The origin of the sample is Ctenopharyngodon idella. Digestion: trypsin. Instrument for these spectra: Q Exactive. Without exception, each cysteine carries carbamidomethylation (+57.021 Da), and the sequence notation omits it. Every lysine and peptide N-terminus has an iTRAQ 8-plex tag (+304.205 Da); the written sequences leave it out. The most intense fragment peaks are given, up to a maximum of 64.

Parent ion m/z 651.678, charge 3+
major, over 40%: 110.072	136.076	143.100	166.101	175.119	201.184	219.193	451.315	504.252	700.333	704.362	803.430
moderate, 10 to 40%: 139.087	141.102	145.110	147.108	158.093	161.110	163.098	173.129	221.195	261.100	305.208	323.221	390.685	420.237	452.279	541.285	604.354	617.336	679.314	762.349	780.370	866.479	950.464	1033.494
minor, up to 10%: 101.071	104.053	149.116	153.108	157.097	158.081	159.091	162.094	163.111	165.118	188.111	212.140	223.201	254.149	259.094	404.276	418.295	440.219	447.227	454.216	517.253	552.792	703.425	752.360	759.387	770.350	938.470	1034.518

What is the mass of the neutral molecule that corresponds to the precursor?
A neutral mass of 1952.012 Da follows from (m/z − 1.00728) × 3.

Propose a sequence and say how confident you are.
1. N[Deamidated]GSDTLGTVVSLGTGNR	99%

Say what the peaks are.
175.119 y1 +R, 447.227 y4 +TGN, 504.252 y5 +G, 617.336 y6 +L, 704.362 y7 +S, 803.430 y8 +V, 420.237 b1 +N[Deamidated], 679.314 b4 +GSD, 780.370 b5 +T, 950.464 b7 +LG, 158.093 y1-NH3, 762.349 b5-H2O, 1033.494 b8-H2O, 305.208 intact tag

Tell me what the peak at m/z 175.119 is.
The signal at m/z 175.119 corresponds to y1, namely the last residue (R), charge 1+.